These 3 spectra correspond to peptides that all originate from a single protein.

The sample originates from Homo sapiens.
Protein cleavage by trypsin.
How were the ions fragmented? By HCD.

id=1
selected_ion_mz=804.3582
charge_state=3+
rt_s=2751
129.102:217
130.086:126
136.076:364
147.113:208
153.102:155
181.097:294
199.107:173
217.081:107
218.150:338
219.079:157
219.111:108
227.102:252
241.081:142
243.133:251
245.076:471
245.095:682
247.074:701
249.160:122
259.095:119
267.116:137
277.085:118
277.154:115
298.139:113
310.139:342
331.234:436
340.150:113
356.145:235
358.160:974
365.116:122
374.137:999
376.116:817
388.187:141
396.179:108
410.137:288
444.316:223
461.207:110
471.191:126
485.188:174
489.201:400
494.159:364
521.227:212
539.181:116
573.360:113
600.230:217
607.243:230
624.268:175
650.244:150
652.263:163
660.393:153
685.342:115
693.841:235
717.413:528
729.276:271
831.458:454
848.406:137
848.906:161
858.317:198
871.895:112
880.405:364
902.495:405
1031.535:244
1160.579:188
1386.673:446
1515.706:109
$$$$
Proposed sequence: MDELYPM(ox)EPEEEANGSEILAK (99%)
Peak identities:
147.113  y1
218.150  y2
331.234  y3
444.316  y4
573.360  y5
660.393  y6
717.413  y7
831.458  y8
902.495  y9
1031.535  y10
1160.579  y11
1386.673  y13
693.841  y13 2+
1515.706  y14
880.405  y16 2+
247.074  b2
376.116  b3
489.201  b4
652.263  b5
129.102  y1-H2O
130.086  y1-NH3
848.406  y16-CH4SO 2+
871.895  y16-NH3 2+
471.191  b4-H2O
219.079  a2
461.207  a4
624.268  a5
199.107  int(EP-CO)
217.081  int(SE)
227.102  int(EP)
243.133  int(EL)
245.076  int(DE)
245.095  int(PM(ox))
249.160  int(LY-CO)
277.085  int(M(ox)E)
277.154  int(LY)
340.150  int(DEL-H2O)
356.145  int(EPE)
358.160  int(DEL)
374.137  int(PM(ox)E)
485.188  int(EPEE)
521.227  int(DELY)
600.230  int(PM(ox)EPE)
729.276  int(PM(ox)EPEE)
136.076  Imm-Y
848.906  y16-CH4SO 2+ iso1

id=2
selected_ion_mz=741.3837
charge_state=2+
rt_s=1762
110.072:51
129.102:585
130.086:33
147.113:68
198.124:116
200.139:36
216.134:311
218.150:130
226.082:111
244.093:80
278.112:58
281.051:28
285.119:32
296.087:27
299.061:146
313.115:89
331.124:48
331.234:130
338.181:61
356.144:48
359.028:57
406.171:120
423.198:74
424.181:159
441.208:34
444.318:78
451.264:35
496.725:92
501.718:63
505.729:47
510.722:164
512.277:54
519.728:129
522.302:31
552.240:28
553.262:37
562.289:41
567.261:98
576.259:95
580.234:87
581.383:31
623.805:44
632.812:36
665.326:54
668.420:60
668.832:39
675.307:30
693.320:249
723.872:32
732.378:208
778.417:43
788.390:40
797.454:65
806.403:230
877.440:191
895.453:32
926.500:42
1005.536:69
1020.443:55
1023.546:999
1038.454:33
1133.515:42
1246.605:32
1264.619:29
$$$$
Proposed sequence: ENSKPEESHLLAK (99%)
Peak identities:
147.113  y1
218.150  y2
331.234  y3
444.318  y4
797.454  y7
926.500  y8
1023.546  y9
512.277  y9 2+
244.093  b2
331.124  b3
1038.454  b9
519.728  b9 2+
1264.619  b11
632.812  b11 2+
129.102  y1-H2O
130.086  y1-NH3
200.139  y2-H2O
1005.536  y9-H2O
226.082  b2-H2O
313.115  b3-H2O
441.208  b4-H2O
1020.443  b9-H2O
510.722  b9-H2O 2+
1133.515  b10-H2O
567.261  b10-H2O 2+
1246.605  b11-H2O
623.805  b11-H2O 2+
732.378  parent-H2O 2+
198.124  int(SK-H2O)
216.134  int(SK)
338.181  int(SHL)
356.144  int(PEE)
451.264  int(SHLL)
580.234  int(PEESH)
693.320  int(PEESHL)
110.072  Imm-H

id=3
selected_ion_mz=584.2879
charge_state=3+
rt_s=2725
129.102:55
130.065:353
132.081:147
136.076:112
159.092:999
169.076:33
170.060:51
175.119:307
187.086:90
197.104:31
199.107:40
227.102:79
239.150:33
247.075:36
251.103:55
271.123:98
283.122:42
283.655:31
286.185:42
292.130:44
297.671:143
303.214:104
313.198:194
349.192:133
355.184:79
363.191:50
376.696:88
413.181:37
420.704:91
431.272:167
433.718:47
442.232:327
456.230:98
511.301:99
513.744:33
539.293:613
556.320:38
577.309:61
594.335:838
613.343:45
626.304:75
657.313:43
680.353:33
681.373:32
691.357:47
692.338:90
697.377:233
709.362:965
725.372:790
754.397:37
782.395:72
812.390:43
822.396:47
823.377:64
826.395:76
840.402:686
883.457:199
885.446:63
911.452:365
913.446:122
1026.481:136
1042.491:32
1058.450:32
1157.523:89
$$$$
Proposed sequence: VGRPEWWMDYQKR (99%)
Peak identities:
175.119  y1
303.214  y2
431.272  y3
594.335  y4
297.671  y4 2+
709.362  y5
355.184  y5 2+
840.402  y6
420.704  y6 2+
1026.481  y7
513.744  y7 2+
826.395  y12 2+
313.198  b3
539.293  b5
725.372  b6
363.191  b6 2+
911.452  b7
456.230  b7 2+
1042.491  b8
1157.523  b9
286.185  y2-NH3
577.309  y4-NH3
691.357  y5-H2O
692.338  y5-NH3
822.396  y6-H2O
823.377  y6-NH3
129.102  a2
511.301  a5
697.377  a6
883.457  a7
199.107  int(PE-CO)
227.102  int(PE)
247.075  int(MD)
292.130  int(YQ)
413.181  int(PEW)
136.076  Imm-Y
159.092  Imm-W

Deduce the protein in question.
Proenkephalin-A (PENK, P01210).

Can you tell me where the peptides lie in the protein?
ENSKPEESHLLAK (86-98), MDELYPMEPEEEANGSEILAK (114-134), VGRPEWWMDYQKR (217-229).

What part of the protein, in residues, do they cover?
The peptides include 47 of the 267 residues of the protein (18%).